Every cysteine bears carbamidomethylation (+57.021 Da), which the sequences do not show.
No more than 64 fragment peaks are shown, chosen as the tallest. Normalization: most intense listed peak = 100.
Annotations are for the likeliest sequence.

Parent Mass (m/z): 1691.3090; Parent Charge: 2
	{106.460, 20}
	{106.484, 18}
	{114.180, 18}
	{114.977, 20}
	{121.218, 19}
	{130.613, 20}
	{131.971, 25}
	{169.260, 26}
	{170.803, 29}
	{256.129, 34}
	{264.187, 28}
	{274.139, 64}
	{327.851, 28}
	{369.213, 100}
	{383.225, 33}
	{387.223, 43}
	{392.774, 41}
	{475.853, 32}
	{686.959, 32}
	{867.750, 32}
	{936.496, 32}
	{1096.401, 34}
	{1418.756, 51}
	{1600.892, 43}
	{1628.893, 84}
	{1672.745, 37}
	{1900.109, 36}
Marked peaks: 369.213 (b4-H2O), 1628.893 (b15), 274.139 (b3), 1418.756 (b13), 387.223 (b4), 1600.892 (a15), 256.129 (b3-H2O), 1096.401 (y10)
Suggested sequence: SVSIISYNAVIDRPLPINDFAVGDCSESVED
Certainty: 0.60
Observed mass: 3380.603 Da

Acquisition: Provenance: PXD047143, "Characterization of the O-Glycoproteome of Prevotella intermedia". The sample derives from Prevotella intermedia ATCC 25611 = DSM 20706. Experimental condition: strain: ATCC 25611. For digestion, trypsin was used. Measurements were performed with Orbitrap Fusion Lumos as the instrument.